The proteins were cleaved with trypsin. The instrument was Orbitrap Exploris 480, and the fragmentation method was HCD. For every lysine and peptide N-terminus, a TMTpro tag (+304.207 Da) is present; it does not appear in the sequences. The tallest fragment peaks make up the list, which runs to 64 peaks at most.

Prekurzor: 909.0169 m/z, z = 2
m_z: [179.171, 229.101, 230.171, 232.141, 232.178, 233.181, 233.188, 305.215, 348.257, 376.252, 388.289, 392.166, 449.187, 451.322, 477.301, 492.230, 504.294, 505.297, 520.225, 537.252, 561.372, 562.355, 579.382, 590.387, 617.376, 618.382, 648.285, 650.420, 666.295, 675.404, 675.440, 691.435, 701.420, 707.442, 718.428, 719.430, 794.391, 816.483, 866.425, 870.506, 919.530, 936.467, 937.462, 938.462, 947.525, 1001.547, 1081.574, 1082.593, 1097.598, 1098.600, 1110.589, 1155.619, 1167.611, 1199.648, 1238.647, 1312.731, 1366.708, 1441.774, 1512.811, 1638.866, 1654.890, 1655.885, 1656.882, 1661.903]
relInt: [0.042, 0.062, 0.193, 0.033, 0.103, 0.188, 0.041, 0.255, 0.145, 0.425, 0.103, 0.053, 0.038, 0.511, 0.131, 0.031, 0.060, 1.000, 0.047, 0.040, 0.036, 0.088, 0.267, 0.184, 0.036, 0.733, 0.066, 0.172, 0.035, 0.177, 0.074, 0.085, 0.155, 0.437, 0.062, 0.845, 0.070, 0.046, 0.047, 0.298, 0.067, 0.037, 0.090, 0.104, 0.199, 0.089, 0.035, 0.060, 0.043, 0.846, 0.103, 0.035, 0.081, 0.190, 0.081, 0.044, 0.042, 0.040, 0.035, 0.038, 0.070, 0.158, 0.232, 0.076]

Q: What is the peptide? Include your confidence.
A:
* AEITPMYGAQK - confident

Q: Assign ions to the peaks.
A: 451.322 [y1], 579.382 [y2], 650.420 [y3], 707.442 [y4], 870.506 [y5], 1001.547 [y6], 1098.600 [y7], 1199.648 [y8], 1312.731 [y9], 1441.774 [y10], 376.252 [b1], 505.297 [b2], 618.382 [b3], 719.430 [b4], 816.483 [b5], 947.525 [b6], 1110.589 [b7], 1167.611 [b8], 1238.647 [b9], 1366.708 [b10], 561.372 [y2-18], 562.355 [y2-17], 1081.574 [y7-17], 701.420 [b4-18], 348.257 [a1], 477.301 [a2], 590.387 [a3], 691.435 [a4], 919.530 [a6], 1082.593 [a7], 229.101 [internal PM], 392.166 [internal PMY], 449.187 [internal PMYG], 520.225 [internal PMYGA], 648.285 [internal PMYGAQ], 305.215 [whole tag]